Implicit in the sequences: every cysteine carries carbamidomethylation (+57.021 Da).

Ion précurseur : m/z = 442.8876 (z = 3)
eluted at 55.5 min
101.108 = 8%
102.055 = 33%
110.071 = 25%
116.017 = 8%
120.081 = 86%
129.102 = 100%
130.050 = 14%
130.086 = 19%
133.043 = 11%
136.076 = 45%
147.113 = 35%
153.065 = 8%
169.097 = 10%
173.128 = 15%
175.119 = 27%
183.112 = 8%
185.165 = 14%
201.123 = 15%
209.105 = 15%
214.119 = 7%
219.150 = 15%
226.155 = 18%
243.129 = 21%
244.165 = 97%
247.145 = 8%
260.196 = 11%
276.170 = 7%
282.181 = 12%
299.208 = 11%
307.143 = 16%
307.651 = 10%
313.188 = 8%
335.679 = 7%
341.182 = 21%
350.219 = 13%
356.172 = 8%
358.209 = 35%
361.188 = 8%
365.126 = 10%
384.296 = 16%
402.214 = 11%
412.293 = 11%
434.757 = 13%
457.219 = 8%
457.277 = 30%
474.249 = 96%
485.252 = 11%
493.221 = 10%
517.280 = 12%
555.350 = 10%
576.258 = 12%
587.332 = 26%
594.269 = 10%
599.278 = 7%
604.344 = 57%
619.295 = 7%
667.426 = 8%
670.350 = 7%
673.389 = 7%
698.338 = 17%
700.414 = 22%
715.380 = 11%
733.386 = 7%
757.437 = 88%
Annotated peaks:
147.113	y1 +K
244.165	y2 +P
358.209	y3 +N
457.277	y4 +V
604.344	y5 +F
733.386	y6 +E
276.170	b2 +KF
493.221	b4 +GC
594.269	b5 +T
129.102	y1-H2O
130.086	y1-NH3
226.155	y2-H2O
341.182	y3-NH3
715.380	y6-H2O
576.258	b5-H2O
101.108	a1
361.188	internal FVN
365.126	internal FGC
102.055	immonium E
120.081	immonium F
133.043	immonium C(cam)
Leading candidate: KFGCTEFVNPK (99%)
Modifications: only the fixed ones; Chemical formula: C60H91N15O17S; Calculated mass: 1325.6438 Da; Precursor mass error: -2.1 ppm; Explained intensity: 46%; Bonds covered: 8 of 10; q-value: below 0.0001; Source protein: S-(hydroxymethyl)glutathione dehydrogenase (DPMN_032745, A0A9D4M778); Position in protein: 236-246; Residues the ladder does not order: K1-F2, G3-C4
Probably mixed in: KGLIPAMR (2+), giving y1 175.119, b3 299.208, b4 412.293, y4 474.249, y5 587.332, y6 700.414, y7 757.437

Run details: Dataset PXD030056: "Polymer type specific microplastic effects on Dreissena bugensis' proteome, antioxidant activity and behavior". Sample origin: Dreissena rostriformis bugensis. The sample: material: digestive gland. Cleaved with trypsin. Which instrument? Q Exactive HF-X.